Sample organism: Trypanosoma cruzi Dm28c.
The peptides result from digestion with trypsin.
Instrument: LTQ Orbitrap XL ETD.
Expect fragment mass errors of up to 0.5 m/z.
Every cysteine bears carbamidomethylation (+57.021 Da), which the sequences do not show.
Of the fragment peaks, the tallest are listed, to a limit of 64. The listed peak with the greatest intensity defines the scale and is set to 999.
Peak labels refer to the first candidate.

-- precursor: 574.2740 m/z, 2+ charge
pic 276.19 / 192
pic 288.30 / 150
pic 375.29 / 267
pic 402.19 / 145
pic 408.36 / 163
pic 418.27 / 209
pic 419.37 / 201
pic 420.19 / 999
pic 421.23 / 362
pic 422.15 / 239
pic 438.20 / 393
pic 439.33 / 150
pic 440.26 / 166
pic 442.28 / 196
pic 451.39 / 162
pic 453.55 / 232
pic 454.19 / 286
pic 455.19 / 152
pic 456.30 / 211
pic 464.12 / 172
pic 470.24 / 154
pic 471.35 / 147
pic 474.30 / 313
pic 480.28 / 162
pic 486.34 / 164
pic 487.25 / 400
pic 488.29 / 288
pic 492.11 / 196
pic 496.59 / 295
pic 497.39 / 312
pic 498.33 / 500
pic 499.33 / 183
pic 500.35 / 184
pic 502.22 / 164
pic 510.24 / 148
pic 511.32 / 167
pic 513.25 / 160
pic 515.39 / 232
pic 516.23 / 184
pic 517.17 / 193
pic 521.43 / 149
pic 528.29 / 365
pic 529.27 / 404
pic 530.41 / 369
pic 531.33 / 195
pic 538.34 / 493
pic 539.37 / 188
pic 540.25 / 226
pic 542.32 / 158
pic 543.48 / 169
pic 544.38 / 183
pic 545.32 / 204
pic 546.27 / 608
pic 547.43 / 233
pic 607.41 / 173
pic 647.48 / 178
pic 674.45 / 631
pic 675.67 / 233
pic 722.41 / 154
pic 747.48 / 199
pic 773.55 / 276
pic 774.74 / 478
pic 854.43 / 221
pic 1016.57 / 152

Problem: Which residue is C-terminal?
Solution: The residue is arginine (R).

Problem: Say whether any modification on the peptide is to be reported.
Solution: Negative.

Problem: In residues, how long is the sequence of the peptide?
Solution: Number of residues: 9.

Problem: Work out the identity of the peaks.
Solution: 674.45 is y5+; 546.27 is y4+; 474.30 is b4+; 773.55 is y6+; 375.29 is b3+; 547.43 is y4+ M+1; 456.30 is b4-H2O+; 451.39 is y7++; 1016.57 is y8+; 288.30 is y2+

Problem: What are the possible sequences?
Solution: MDQVQEEIR (0.99)

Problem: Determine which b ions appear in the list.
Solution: b3 and b4.

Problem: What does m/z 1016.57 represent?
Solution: m/z 1016.57 is assigned as y8+, that is, the last 8 residues (DQVQEEIR), charge 1+.

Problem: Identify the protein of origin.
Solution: threonine--tRNA ligase (TCDM_08438, V5ASA0), residues 450 to 458.

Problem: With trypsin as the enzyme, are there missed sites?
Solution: Zero missed sites.